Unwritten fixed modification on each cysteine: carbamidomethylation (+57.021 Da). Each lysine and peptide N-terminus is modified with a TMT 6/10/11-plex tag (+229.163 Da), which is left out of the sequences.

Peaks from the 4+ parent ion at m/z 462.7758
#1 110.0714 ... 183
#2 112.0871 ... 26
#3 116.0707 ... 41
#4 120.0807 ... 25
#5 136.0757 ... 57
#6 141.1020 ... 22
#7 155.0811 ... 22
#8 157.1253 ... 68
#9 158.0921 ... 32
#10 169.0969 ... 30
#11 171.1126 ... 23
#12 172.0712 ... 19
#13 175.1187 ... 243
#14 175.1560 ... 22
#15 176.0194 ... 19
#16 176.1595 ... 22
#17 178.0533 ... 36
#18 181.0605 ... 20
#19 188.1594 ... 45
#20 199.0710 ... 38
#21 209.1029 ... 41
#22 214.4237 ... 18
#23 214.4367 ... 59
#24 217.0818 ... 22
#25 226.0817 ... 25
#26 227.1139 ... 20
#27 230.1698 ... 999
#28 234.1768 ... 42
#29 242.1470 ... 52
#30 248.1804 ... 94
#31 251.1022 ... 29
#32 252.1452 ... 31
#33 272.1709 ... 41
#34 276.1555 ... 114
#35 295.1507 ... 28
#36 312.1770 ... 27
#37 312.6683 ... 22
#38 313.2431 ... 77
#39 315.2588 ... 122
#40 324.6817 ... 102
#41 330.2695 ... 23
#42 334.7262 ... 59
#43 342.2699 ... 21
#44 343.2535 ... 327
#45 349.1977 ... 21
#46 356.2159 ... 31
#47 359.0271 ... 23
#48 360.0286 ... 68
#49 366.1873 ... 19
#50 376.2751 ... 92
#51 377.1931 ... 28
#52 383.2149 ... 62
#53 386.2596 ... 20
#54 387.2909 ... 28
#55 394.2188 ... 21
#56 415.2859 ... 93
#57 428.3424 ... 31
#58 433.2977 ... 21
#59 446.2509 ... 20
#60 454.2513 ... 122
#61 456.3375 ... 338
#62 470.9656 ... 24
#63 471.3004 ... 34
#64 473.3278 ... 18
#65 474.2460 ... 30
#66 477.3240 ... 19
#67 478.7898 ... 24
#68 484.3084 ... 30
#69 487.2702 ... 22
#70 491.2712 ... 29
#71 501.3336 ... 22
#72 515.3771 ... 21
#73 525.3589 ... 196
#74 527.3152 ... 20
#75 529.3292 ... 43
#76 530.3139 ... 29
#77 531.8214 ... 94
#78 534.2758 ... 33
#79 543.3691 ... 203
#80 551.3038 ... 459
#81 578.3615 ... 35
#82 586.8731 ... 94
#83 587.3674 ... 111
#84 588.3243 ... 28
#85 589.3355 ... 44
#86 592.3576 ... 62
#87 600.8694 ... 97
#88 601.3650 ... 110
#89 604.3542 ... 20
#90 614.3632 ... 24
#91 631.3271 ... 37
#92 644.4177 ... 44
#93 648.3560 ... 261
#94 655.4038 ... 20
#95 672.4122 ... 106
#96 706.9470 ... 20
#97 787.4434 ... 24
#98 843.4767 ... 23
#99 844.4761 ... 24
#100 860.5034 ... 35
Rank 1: ILSENGKPPAAHR (confidence 99%)
Calculated mass: 1847.0783 Da; Backbone bonds with an ion: 12 of 12; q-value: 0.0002; Observed mass: 1847.074 Da; Stretches of unproven order: none
Interpreted peaks: 110.0714 -> immonium H, 112.0871 -> immonium R-NH3, 141.1020 -> int PA-CO, 158.0921 -> y1-NH3, 169.0969 -> int PA, 172.0712 -> int NG, 175.1187 -> y1, 199.0710 -> int SE-H2O, 209.1029 -> int AH, 217.0818 -> int SE, 230.1698 -> whole tag, 276.1555 -> y5^2, 295.1507 -> y2-NH3, 312.1770 -> y2, 315.2588 -> a1, 324.6817 -> y6^2, 343.2535 -> b1, 366.1873 -> y3-NH3, 377.1931 -> int PAAH, 383.2149 -> y3, 387.2909 -> int GK-CO, 415.2859 -> int GK, 428.3424 -> a2, 454.2513 -> y4, 456.3375 -> b2, 474.2460 -> int PPAAH, 515.3771 -> a3, 525.3589 -> b3-H2O, 529.3292 -> int NGK, 531.8214 -> y8^2, 534.2758 -> y5-NH3, 543.3691 -> b3, 551.3038 -> y5, 592.3576 -> b7-NH3^2, 600.8694 -> b7^2, 631.3271 -> y6-NH3, 644.4177 -> a4, 648.3560 -> y6, 672.4122 -> b4, 843.4767 -> b6, 844.4761 -> b6 13C

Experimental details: Digestion of the proteins employed trypsin.